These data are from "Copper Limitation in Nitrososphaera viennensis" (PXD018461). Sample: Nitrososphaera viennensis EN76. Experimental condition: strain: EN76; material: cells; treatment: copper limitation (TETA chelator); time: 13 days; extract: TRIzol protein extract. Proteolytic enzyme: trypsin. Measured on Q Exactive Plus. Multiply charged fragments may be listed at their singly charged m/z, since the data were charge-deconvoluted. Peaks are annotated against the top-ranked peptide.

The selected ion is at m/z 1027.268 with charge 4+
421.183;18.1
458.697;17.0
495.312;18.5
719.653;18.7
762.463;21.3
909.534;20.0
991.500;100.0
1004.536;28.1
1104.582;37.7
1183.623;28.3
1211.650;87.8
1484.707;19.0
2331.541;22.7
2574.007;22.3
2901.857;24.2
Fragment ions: 762.463 [y_6] | 909.534 [y_7] | 1004.536 [y_17++] | 991.500 [b_8] | 1104.582 [b_9]
Leading candidate: LANRIEMYLQESGFEVAFSKDPTEPASWFFIQARK (possible, 60%)